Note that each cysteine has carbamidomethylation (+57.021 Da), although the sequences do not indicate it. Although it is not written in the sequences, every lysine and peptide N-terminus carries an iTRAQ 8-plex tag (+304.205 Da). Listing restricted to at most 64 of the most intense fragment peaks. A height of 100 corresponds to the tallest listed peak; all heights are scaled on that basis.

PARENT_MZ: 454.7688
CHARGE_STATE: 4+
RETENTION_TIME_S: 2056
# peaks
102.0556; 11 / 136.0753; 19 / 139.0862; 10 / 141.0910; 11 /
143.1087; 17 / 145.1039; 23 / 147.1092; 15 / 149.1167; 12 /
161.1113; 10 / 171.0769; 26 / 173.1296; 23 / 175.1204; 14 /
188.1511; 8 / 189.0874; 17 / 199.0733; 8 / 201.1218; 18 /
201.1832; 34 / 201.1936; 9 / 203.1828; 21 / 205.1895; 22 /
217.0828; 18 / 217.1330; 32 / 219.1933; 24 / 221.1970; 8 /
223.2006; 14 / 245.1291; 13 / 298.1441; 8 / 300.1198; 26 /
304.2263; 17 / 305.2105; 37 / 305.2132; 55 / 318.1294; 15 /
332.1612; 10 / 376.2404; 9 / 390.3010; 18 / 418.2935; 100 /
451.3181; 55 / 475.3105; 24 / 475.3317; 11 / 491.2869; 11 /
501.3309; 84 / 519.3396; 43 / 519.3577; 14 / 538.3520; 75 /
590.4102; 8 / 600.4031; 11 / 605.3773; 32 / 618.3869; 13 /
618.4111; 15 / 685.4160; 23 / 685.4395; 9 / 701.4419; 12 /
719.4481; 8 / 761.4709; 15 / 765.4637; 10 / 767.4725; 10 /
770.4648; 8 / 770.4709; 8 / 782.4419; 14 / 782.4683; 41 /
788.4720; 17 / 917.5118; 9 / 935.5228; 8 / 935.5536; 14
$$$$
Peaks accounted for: y1 +K at 451.3181; y2 +S at 538.3520; y3 +F at 685.4160; y4 +P at 782.4683; b1 +I at 418.2935; b2 +T at 519.3396; b3 +V at 618.4111; b4 +T at 719.4481; b6 +SE at 935.5228; b2-18 at 501.3309; b3-18 at 600.4031; b4-18 at 701.4419; b5-18 at 788.4720; b6-18 at 917.5118; a1 at 390.3010; a3 at 590.4102; int(TSE-18) at 300.1198; int(TSE) at 318.1294; int(PFS) at 332.1612; imm. E at 102.0556; whole tag at 305.2105
Peptide call: ITVTSEVPFSK
Match probability: 0.99
Next best: none
Elemental formula: C69[13C]14H138N18[15N]2O24
Monoisotopic mass: 1815.0603 Da
Precursor error: -7.8 ppm
Matched intensity: 47%
Bonds covered: 9 of 10
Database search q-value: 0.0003
From protein: Large ribosomal subunit protein eL22 (RPL22, A0ABI8AE62)
Residues: 70-80
Stretches of unproven order: S5-E6

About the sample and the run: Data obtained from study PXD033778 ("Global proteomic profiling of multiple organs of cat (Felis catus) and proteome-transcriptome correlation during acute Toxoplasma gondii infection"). The sample was sourced from Felis catus. Conditions of this sample: time: 7 days post-infection. Protease used: trypsin. The instrument in this experiment was TripleTOF 5600.